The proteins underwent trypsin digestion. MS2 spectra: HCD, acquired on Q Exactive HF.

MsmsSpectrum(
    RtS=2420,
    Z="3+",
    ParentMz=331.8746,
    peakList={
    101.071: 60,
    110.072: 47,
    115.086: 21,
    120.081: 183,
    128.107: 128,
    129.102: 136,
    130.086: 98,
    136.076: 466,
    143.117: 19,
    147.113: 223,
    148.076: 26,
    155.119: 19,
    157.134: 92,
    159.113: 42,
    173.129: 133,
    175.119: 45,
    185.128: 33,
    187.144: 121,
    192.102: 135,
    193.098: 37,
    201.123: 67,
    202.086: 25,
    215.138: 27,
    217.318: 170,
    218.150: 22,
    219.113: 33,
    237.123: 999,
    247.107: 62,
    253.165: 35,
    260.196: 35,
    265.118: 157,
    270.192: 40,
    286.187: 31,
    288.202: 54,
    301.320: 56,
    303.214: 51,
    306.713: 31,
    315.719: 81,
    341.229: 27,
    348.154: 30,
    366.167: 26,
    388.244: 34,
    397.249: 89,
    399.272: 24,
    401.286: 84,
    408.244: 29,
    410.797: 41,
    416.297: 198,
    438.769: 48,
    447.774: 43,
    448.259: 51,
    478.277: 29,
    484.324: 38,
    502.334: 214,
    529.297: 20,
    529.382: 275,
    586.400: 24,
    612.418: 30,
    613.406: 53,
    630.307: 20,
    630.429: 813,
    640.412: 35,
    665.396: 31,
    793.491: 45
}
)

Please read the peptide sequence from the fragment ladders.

Converting the precursor at m/z 331.8746 (3+) to neutral mass gives 992.602 Da.

y ladder as read from the C-terminus, with water plus a proton (19.018) as the base:
y1 147.113: +128.095 = K
y2 303.214: +156.101 = R
y3 416.297: +113.083 = L/I
y4 529.382: +113.085 = L/I
y5 630.429: +101.047 = T
y6 793.491: +163.062 = Y
From the final y ion to the whole peptide (MH+): 200.12 = perhaps L/I + S, or T + V (order unknown)

Partial sequence: (200.12 Da)YTLLRK. I and L are not distinguished.

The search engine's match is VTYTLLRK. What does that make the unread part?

Gap 200.12 -> VT (200.116)
Peptide mass: 992.602 Da (calculated).

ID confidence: confident, 99%
Peak annotations: 129.102 [y_1-H2O] | 130.086 [y_1-NH3] | 136.076 [imm(Y)] | 147.113 [y_1] | 173.129 [a_2] | 187.144 [internal-TL-CO] | 201.123 [b_2] | 215.138 [internal-TL] | 237.123 [internal-TY-CO] | 247.107 [internal-TY-H2O] | 265.118 [internal-TY] | 270.192 [internal-LR] | 286.187 [y_2-NH3] | 303.214 [y_2] | 306.713 [y_5-H2O++] | 315.719 [y_5++] | 348.154 [internal-TYT-H2O] | 366.167 [internal-TYT] | 388.244 [y_6-H2O++] | 397.249 [y_6++] | 399.272 [y_3-NH3] | 416.297 [y_3] | 438.769 [y_7-H2O++] | 447.774 [y_7++] | 484.324 [internal-TLLR] | 529.382 [y_4] | 612.418 [y_5-H2O] | 613.406 [y_5-NH3] | 630.429 [y_5] | 793.491 [y_6]